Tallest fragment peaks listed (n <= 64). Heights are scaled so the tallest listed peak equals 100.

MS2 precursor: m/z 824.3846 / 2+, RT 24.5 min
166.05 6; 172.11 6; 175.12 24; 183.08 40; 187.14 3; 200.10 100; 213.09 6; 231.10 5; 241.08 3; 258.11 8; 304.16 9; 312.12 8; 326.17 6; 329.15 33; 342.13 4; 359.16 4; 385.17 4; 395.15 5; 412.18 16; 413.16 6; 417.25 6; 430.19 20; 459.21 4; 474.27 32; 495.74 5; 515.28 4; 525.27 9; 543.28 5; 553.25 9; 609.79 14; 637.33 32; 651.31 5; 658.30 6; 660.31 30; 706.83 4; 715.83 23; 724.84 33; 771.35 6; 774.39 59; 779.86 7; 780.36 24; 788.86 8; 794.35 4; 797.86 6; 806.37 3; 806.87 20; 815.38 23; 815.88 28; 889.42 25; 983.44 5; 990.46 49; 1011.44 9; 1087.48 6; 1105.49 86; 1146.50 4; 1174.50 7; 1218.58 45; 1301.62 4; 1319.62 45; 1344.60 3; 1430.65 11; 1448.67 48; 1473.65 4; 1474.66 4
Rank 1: AQETLDTDHYGLER 99%
Modifications: none; Elemental formula: C69H106N20O27; Precursor mass error: +0.6 ppm; Matched intensity: 93%; Backbone bonds with an ion: 13 of 13; Source protein: Lon protease (lon, A0A6L9JIZ3); Organism: Photorhabdus laumondii
Peaks accounted for:
166.05 6 unknown; 172.11 6 a2; 175.12 24 y1; 183.08 40 b2-17; 187.14 3 unknown; 200.10 100 b2; 213.09 6 internal ET-18; 231.10 5 internal ET; 241.08 3 unknown; 258.11 8 internal QE; 304.16 9 y2; 312.12 8 b3-17; 326.17 6 unknown; 329.15 33 b3; 342.13 4 unknown; 359.16 4 internal QET; 385.17 4 unknown; 395.15 5 unknown; 412.18 16 b4-18; 413.16 6 b4-17; 417.25 6 y3; 430.19 20 b4; 459.21 4 internal ETLD; 474.27 32 y4; 495.74 5 y8^2; 515.28 4 a5; 525.27 9 b5-18; 543.28 5 b5; 553.25 9 y9^2; 609.79 14 y10^2; 637.33 32 y5; 651.31 5 y11-18^2; 658.30 6 b6; 660.31 30 y11^2; 706.83 4 unknown; 715.83 23 y12-18^2; 724.84 33 y12^2; 771.35 6 unknown; 774.39 59 y6; 779.86 7 y13-18^2; 780.36 24 y13-17^2; 788.86 8 y13^2; 794.35 4 unknown; 797.86 6 unknown; 806.37 3 unknown; 806.87 20 unknown; 815.38 23 prec-18^2; 815.88 28 prec-18^2+i; 889.42 25 y7; 983.44 5 a9; 990.46 49 y8; 1011.44 9 b9; 1087.48 6 y9-18; 1105.49 86 y9; 1146.50 4 a10; 1174.50 7 b10; 1218.58 45 y10; 1301.62 4 y11-18; 1319.62 45 y11; 1344.60 3 b12; 1430.65 11 y12-18; 1448.67 48 y12; 1473.65 4 b13; 1474.66 4 b13+i

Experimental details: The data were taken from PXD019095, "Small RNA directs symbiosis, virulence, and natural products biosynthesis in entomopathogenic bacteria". The sample comes from Photorhabdus laumondii. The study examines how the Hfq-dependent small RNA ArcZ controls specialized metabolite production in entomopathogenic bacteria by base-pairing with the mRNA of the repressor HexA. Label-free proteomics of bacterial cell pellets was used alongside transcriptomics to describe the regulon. Protease: trypsin. For these measurements the instrument was Q Exactive.